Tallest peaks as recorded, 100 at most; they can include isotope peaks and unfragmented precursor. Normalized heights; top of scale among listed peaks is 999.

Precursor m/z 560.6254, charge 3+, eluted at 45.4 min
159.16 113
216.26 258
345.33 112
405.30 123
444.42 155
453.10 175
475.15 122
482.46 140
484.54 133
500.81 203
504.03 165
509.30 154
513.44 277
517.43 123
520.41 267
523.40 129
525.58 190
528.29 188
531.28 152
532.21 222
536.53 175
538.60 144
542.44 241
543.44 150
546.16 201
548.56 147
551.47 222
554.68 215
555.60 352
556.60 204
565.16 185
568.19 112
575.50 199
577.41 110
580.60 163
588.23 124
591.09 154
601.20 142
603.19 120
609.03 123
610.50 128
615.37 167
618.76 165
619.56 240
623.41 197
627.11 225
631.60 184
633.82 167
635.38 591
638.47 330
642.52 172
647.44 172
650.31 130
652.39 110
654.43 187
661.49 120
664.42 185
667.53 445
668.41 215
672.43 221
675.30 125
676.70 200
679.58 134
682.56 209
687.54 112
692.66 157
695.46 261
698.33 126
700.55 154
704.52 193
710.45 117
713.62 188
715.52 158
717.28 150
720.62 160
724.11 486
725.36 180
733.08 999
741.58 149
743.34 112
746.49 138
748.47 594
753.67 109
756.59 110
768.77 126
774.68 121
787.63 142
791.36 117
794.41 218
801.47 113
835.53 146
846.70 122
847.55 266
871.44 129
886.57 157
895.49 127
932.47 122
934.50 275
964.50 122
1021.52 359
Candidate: SKEVSKSSVLDDMVR (0.99)
Bonds covered: 12 of 14 | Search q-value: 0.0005 | Precursor neutral mass: 1678.854 Da
Annotated peaks: 216.26 (b2); 345.33 (b3); 405.30 (y3); 444.42 (b4); 520.41 (y4); 523.40 (b10(2+)); 531.28 (b5); 575.50 (y10(2+)); 635.38 (y5); 638.47 (b12(2+)); 724.11 (y13-H2O(2+)); 733.08 (y13(2+)); 746.49 (b7); 748.47 (y6); 753.67 (b14(2+)); 847.55 (y7); 934.50 (y8); 1021.52 (y9)

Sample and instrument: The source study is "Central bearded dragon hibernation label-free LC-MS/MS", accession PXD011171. The sample was prepared from Pogona vitticeps. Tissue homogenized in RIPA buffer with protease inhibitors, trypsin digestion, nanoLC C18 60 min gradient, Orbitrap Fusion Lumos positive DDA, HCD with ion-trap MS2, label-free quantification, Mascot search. The protease used was trypsin. Recorded on Orbitrap Fusion Lumos. The fragment scans are low resolution (about ±0.5 m/z).